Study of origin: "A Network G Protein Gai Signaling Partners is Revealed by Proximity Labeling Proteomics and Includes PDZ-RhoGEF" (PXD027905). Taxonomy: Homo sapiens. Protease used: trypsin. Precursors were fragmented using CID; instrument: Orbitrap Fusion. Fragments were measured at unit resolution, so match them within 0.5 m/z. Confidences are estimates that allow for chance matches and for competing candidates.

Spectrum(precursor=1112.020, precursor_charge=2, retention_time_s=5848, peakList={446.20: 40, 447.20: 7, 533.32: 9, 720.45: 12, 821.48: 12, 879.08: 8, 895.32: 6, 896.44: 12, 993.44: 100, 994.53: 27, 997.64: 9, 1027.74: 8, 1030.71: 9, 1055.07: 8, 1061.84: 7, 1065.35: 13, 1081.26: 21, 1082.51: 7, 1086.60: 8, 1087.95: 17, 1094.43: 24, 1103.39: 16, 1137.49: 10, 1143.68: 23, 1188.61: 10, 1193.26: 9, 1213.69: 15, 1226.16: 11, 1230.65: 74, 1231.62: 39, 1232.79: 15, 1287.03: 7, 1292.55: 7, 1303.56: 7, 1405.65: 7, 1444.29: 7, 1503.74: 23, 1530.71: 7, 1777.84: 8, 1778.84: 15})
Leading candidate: (tmt)-TDSC(cam)QGDSGGPLVC(cam)SLQGR, probability 0.90
Formula: C85[13C]4H148N27[15N]O34S2
Backbone bonds with an ion: 8 of 18
Protein: Urokinase-type plasminogen activator (PLAU, P00749)
Precursor neutral mass: 2222.025 Da
Residues the ladder does not order: T1-D2, G6-D7, G10-V13, C14-R19
Peaks accounted for: 446.20 -> b(2) | 447.20 -> b(2) isotope | 533.32 -> b(3) | 720.45 -> y(6) | 821.48 -> b(5) | 993.44 -> b(7) | 994.53 -> b(7) isotope | 1086.60 -> y(10) | 1103.39 -> precursor-H2O^2+ | 1137.49 -> b(9) | 1143.68 -> y(11) | 1213.69 -> y(12)-NH3 | 1230.65 -> y(12) | 1231.62 -> y(12) isotope | 1503.74 -> b(13) | 1530.71 -> y(15) | 1777.84 -> y(17)